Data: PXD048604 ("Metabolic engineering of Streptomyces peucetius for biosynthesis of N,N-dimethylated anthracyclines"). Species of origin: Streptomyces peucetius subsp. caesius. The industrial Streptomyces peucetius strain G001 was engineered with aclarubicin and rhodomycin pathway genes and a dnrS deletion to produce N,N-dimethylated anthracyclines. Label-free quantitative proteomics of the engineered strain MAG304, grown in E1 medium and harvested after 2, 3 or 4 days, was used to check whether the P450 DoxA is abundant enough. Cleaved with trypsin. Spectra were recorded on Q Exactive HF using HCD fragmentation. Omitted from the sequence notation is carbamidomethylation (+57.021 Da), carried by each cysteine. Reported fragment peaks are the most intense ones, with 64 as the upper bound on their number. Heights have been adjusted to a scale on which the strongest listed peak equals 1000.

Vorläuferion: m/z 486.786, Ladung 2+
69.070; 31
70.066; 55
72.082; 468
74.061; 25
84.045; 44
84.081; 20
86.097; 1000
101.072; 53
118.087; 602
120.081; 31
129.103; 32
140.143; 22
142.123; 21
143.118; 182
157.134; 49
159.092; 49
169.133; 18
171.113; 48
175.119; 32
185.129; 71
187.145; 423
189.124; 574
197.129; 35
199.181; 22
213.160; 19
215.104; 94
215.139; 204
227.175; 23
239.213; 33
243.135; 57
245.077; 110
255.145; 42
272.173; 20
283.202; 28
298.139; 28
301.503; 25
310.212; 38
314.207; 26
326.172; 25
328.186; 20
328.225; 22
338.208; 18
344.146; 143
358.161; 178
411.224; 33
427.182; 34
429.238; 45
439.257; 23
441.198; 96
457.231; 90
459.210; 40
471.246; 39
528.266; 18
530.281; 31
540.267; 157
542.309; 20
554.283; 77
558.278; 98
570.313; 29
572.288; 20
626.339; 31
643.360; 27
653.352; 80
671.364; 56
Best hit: TIVDELIAV
Certainty: 99%
Not ruled out: none close
Mods: none | Chemical formula: C44H77N9O15 | Theoretical neutral mass: 971.5539 Da | Bonds covered: 7 of 8 | Organism: Streptomyces peucetius | Specificity: one end was not made by the enzyme
Ions assigned: {"86.097": "Imm-L/I", "118.087": "y(1)+", "189.124": "y(2)+", "72.082": "Imm-V", "187.145": "a(2)+", "215.139": "b(2)+", "358.161": "int(DEL)", "540.267": "b(5)-H2O+", "344.146": "int(VDE)", "245.077": "int(DE)", "558.278": "b(5)+", "215.104": "int(VD)", "457.231": "int(IVDE)", "653.352": "b(6)-H2O+", "185.129": "int(IA)", "243.135": "int(EL)", "671.364": "b(6)+", "157.134": "int(IA-CO)", "171.113": "y(2)-H2O+", "429.238": "b(4)+", "84.045": "Imm-E-H2O", "471.246": "int(DELI)", "197.129": "b(2)-H2O+", "411.224": "b(4)-H2O+", "530.281": "a(5)+", "314.207": "b(3)+", "74.061": "a(1)+", "227.175": "int(LI)", "199.181": "int(LI-CO)", "328.186": "int(IVD)", "213.160": "int(IV)"}